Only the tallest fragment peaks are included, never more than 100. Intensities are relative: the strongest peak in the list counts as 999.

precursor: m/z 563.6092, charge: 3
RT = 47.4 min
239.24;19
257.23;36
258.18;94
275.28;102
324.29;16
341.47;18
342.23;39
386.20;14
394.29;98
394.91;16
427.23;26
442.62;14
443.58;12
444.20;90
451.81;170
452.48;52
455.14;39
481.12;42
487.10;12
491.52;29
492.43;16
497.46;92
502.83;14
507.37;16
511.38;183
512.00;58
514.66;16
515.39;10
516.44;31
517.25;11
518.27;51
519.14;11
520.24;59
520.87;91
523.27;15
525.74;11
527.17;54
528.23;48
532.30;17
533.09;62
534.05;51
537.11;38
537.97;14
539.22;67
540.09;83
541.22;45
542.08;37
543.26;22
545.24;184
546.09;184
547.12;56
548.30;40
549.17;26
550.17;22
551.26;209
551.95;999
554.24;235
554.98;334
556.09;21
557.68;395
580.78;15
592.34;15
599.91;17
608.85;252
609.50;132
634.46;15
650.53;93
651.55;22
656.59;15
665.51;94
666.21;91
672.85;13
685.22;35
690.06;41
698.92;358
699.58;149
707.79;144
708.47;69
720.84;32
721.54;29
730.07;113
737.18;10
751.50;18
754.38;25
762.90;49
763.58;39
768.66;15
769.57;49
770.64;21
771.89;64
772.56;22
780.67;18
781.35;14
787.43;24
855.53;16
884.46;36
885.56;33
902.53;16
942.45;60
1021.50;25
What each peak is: 275.28 y2 | 551.26 y4 | 650.53 y5 | 516.44 y8^2 | 608.85 y10^2 | 665.51 y11^2 | 444.20 y11^3 | 730.07 y12^2 | 707.79 b12^2 | 258.18 y2-17 | 342.23 b3-18 | 511.38 b9-18^2 | 698.92 b12-18^2 | 394.29 b7^2 or y6^2 | 451.81 y7^2 or b8^2 | 557.68 precursor-18^3 | 651.55 y5 isotope
Possible peptides:
- ETEIGKEDHVFEQK (near certain)
Modified residues: none; Chemical formula: C73H113N19O27; Calculated mass: 1687.8053 Da; Mass error: +0.3 ppm; Share of listed intensity explained: 35%; Bond coverage: 7 of 13; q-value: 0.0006; Source protein: Uncharacterized protein YFR016C (YFR016C, P43597); Protein positions: 382-395; Neutral mass: 1687.806 Da; Residues the ladder does not order: E1-T2, G5-K6, E7-H9, F11-E12, Q13-K14

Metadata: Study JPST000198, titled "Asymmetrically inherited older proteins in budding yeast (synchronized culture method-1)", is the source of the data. In terms of species, the sample is from Saccharomyces cerevisiae. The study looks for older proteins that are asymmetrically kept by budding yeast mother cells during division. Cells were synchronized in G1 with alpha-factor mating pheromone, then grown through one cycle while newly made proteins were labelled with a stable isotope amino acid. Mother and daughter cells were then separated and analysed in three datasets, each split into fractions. Sample conditions: material: mother cells; treatment: alpha-factor synchronization; time: one cell cycle after G1 release; fraction: fraction 4. Proteins were cut into peptides with trypsin. Acquisition instrument: LTQ Orbitrap. Fragment masses are of low resolution, good to about 0.5 m/z.